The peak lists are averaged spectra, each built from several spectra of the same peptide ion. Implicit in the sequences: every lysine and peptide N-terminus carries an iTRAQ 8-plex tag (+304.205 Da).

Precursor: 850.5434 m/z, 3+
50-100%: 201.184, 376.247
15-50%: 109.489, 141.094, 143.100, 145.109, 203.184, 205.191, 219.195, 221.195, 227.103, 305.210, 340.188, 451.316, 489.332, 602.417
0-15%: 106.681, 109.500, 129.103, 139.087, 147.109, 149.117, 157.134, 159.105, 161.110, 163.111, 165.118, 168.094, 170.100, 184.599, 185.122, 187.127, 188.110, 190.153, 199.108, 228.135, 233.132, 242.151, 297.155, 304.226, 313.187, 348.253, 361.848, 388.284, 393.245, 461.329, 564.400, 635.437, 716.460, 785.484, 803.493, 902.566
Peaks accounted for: {"305.210": "tag ion", "313.187": "LQA internal", "340.188": "PEL internal", "348.253": "a1", "376.247": "b1", "451.316": "y1", "489.332": "b2", "564.400": "y2", "602.417": "b3", "635.437": "y3", "716.460": "b4", "785.484": "b5-H2O", "803.493": "b5", "902.566": "b6"}
Proposed sequence: AILNSVKPELLQALK (prob. 99%)
Calculated mass: 2548.6084 Da | Backbone bonds with an ion: 9 of 14 | Source protein: ATP synthase subunit alpha, mitochondrial (ATPA, P92549)

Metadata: Sample source (organism): Arabidopsis thaliana. How were the ions fragmented? By HCD.